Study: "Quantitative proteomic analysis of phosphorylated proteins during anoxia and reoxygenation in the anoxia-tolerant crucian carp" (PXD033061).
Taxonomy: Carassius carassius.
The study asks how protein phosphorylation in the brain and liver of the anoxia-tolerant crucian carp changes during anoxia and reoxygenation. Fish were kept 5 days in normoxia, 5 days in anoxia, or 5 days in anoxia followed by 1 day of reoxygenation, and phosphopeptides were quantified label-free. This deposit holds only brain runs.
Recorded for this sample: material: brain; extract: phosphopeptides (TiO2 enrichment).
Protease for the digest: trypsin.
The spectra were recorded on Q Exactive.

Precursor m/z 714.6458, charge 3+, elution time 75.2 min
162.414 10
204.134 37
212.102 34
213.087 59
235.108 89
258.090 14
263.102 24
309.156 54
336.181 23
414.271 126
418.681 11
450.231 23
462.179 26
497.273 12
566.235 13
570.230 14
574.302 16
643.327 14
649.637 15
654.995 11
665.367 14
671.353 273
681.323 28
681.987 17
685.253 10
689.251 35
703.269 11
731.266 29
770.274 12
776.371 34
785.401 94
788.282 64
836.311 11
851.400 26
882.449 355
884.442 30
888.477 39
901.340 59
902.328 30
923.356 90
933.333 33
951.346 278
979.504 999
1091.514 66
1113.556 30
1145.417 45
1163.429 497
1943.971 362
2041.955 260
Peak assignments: 204.134 -> y2; 414.271 -> y4; 574.302 -> y5; 671.353 -> y6; 336.181 -> y6++; 785.401 -> y7; 882.449 -> y8; 979.504 -> y9; 263.102 -> b2; 731.266 -> b6; 788.282 -> b7; 951.346 -> b8; 1163.429 -> b10; 770.274 -> b7-H2O; 933.333 -> b8-H2O; 1145.417 -> b10-H2O; 235.108 -> a2; 703.269 -> a6; 923.356 -> a8; 212.102 -> internal-PN; 213.087 -> internal-PD; 258.090 -> internal-PC[Carbamidomethyl]; 309.156 -> internal-PPN; 566.235 -> internal-PPNPC[Carbamidomethyl]
Rank 1: DFSEDHGYPDPPNPC[Carbamidomethyl]PLGK
Chance of being right: 0.99
Modifications: carbamidomethylation on C15
Chemical formula: C94H132N24O32S
Calculated monoisotopic mass: 2140.9160 Da
Precursor error: -0.2 ppm
Share of listed intensity explained: 73%
Neutral mass: 2140.916 Da